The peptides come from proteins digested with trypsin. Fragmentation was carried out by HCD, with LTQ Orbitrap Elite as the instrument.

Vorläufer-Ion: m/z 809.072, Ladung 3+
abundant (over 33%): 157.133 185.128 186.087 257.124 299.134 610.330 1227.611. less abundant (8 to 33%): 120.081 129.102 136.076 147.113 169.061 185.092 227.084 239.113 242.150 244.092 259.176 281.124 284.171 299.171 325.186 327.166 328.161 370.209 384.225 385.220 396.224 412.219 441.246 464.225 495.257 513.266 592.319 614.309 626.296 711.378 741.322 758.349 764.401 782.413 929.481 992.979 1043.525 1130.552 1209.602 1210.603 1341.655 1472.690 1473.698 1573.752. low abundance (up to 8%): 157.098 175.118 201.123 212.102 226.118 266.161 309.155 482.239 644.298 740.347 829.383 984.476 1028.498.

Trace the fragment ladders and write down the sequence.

With m/z 809.072 and charge 3+, the precursor has a neutral mass of 2424.194 Da.

y-ion ladder, read starting at the C-terminus, from H2O plus a proton (19.018):
y1 147.113: +128.095 = K
y2 284.171: +137.058 = H
y3 385.220: +101.049 = T
y5 610.330: +225.110 = a gap that may be P + Q (this step gives no order)
y6 711.378: +101.048 = T
y7 782.413: +71.035 = A
y8 929.481: +147.068 = F
y9 1043.525: +114.044 = N
y10 1130.552: +87.027 = S
y11 1227.611: +97.059 = P
y12 1341.655: +114.044 = N
y13 1472.690: +131.035 = M
y14 1573.752: +101.062 = T
What remains between the final y ion and the whole peptide (MH+)? 851.45 = unidentified residues

The b series is read from the N-terminus and starts from a proton (1.007):
b2 185.128: +184.121 = a gap that may be A + L/I (this step gives no order)
b3 242.150: +57.022 = G
b4 370.209: +128.059 = Q
b5 441.246: +71.037 = A

From b 441.246, y 1573.752 and the neutral mass: 411.21 = unidentified residues

Combined: {184.121}GQA{411.21}TMNPSNFAT{225.110}THK. These steps give only the mass of each gap.

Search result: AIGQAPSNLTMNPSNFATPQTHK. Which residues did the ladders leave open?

Gap 184.121 -> AI (184.121)
Gap 411.21 -> PSNL (411.212)
Gap 225.110 -> PQ (225.111)
Calculated mass 2424.186 Da; observed 2424.194 Da.

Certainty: almost certain
Identified fragments: 120.081 = imm. F, 129.102 = y1-H2O, 147.113 = y1, 157.098 = int(PS-CO), 157.133 = a2, 185.092 = int(PS), 185.128 = b2, 186.087 = int(GQ), 212.102 = int(NP), 226.118 = int(PQ), 239.113 = int(TH), 242.150 = b3, 257.124 = int(GQA), 266.161 = y2-H2O, 281.124 = int(PSN-H2O), 284.171 = y2, 299.134 = int(PSN), 299.171 = int(IGQ), 309.155 = int(TPQ-H2O), 327.166 = int(TPQ), 370.209 = b4, 385.220 = y3, 412.219 = int(PSNL), 441.246 = b5, 464.225 = int(PQTH), 513.266 = y9-H2O^2, 592.319 = y5-H2O, 610.330 = y5, 614.309 = y11^2, 711.378 = y6, 764.401 = y7-H2O, 782.413 = y7, 929.481 = y8, 992.979 = y18^2, 1028.498 = y19^2, 1043.525 = y9, 1130.552 = y10, 1209.602 = y11-H2O, 1210.603 = y11-H2O+i, 1227.611 = y11, 1341.655 = y12, 1472.690 = y13, 1473.698 = y13+i, 1573.752 = y14